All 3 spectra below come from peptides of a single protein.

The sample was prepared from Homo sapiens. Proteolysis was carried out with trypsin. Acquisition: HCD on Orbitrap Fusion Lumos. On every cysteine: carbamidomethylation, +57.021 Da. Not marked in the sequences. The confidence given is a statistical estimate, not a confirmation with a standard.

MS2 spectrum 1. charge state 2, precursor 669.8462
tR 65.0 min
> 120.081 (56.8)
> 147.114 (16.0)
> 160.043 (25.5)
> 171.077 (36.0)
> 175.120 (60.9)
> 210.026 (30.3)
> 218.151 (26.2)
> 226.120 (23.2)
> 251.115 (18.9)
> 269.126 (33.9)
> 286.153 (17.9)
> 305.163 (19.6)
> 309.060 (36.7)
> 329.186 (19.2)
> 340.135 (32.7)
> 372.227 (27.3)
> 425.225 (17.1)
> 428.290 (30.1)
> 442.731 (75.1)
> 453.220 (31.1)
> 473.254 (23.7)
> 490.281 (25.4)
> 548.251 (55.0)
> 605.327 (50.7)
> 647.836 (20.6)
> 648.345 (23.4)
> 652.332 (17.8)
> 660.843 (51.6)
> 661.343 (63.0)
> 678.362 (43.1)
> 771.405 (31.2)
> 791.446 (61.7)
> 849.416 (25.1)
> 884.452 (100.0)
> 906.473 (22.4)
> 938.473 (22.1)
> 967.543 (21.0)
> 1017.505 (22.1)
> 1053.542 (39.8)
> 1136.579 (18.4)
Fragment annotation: 175.120: y1 +R; 490.281: y4 +PAF; 678.362: y6 +ST; 791.446: y7 +I; 906.473: y8 +N(+0.98); 1053.542: y9 +F; 605.327: y10(2+) +R; 286.153: b2 +ER; 548.251: b4 +FN(+0.98); 849.416: b7 +IST; 1017.505: b9 +PA; 305.163: y2-NH3; 473.254: y4-NH3; 269.126: b2-NH3; 660.843: prec-H2O(2+); 120.081: imm. F; 661.343: prec-H2O(2+) M+1
Candidate: ERFN(+0.98)ISTPAFR (prob. 99%)

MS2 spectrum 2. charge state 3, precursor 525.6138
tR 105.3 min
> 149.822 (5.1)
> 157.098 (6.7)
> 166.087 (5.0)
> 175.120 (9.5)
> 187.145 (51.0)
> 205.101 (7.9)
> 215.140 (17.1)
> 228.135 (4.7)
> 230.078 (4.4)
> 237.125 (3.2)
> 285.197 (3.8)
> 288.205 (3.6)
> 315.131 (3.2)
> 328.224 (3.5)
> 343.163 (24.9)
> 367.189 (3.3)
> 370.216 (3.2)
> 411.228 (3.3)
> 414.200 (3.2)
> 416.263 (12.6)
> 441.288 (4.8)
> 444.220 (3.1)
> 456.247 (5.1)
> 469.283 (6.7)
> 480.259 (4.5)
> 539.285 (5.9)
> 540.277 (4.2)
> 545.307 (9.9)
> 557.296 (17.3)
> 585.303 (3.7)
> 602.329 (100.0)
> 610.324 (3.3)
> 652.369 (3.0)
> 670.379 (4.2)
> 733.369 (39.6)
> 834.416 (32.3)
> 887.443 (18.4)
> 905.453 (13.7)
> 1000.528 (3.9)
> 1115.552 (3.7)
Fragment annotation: 175.120: y1 +R; 288.205: y2 +L; 416.263: y3 +Q; 545.307: y4 +E; 602.329: y5 +G; 733.369: y6 +M; 367.189: y6(2+); 834.416: y7 +T; 905.453: y8 +A; 215.140: b2 +TL; 328.224: b3 +L; 557.296: b5 +ND; 670.379: b6 +L; 585.303: y5-NH3; 887.443: y8-H2O; 1000.528: y9-H2O; 1115.552: y10-H2O; 539.285: b5-H2O; 652.369: b6-H2O; 187.145: a2; 228.135: internal LN; 230.078: internal ND; 315.131: internal GEQ; 343.163: internal LND; 414.200: internal NDLA; 456.247: internal LLND
Candidate: TLLNDLATMGEQLR (prob. 99%)

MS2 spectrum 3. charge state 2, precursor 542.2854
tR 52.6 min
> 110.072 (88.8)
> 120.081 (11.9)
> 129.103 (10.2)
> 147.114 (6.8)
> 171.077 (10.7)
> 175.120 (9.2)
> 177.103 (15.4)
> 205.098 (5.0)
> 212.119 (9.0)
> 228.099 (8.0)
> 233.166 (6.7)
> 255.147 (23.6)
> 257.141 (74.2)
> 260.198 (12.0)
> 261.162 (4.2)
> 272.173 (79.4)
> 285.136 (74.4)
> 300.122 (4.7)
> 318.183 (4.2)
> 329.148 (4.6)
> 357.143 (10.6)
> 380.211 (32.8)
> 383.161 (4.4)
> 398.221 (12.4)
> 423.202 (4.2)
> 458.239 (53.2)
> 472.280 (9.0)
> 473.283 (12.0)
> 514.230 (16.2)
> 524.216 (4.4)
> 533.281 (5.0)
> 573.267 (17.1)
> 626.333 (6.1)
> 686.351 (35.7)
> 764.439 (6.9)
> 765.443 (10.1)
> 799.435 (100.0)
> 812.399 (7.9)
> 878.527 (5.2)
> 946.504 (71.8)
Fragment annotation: 175.120: y1 +R; 272.173: y2 +P; 458.239: y4 +GE; 573.267: y5 +D; 686.351: y6 +L; 799.435: y7 +L; 946.504: y8 +F; 285.136: b2 +HF; 398.221: b3 +L; 626.333: b5 +LD; 812.399: b7 +GE; 255.147: y2-NH3; 380.211: b3-H2O; 257.141: a2; 533.281: prec-H2O(2+); 233.166: internal FL-CO; 261.162: internal FL; 110.072: imm. H; 120.081: imm. F
Candidate: HFLLDGEPR (prob. 99%)

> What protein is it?
Laminin subunit alpha-3 (LAMA3, Q16787).